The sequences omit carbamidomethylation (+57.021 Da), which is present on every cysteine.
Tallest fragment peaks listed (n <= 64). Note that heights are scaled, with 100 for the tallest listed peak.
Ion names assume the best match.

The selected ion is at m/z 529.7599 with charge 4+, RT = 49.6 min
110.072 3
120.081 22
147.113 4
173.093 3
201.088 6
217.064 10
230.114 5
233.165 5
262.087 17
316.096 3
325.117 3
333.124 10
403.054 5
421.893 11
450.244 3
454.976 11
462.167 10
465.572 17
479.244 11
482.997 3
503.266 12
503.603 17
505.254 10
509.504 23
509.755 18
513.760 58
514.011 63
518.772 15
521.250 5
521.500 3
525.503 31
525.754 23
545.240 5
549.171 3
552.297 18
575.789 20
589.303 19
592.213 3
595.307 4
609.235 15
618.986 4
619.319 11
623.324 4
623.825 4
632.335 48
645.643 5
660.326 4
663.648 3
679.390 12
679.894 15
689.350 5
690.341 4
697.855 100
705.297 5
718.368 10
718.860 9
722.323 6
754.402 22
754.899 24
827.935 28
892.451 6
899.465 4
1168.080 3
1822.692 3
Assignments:
imm(H): 110.07
imm(F): 120.08
y1: 147.11
internal AE-CO: 173.09
internal AE: 201.09
b2: 262.09
b3-NH3: 316.10
b3: 333.12
y10+++: 421.89
y7++: 450.24
b4: 462.17
y11+++: 465.57
y12+++: 503.27
y12+++ M+1: 503.60
p-CH4SO++++: 513.76
p-CH4SO++++ M+1: 514.01
y8++: 518.77
p-NH3++++: 525.50
p-NH3++++ M+1: 525.75
b5-CH4SO: 545.24
y13+++: 552.30
y9++: 575.79
b5-NH3: 592.21
y14+++: 595.31
b5: 609.24
y15+++: 618.99
y10-H2O++: 623.32
y10-NH3++: 623.83
y10++: 632.34
y11-NH3++: 689.35
y11++: 697.86
b6-NH3: 705.30
b6: 722.32
y12++: 754.40
y12++ M+1: 754.90
y13++: 827.94
y14++: 892.45
y7: 899.47
Peptide call: M[Oxidation]NAEFIMLNHFSQRYAK, probability 0.99
Modifications: oxidation on M1
Elemental formula: C94H142N26O26S2
Calculated mass: 2115.0030 Da
Mass error: +3.5 ppm
Share of listed intensity explained: 75%
Bonds covered: 10 of 16

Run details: The sample derives from Homo sapiens. Digestion enzyme: trypsin. Fragmented using HCD.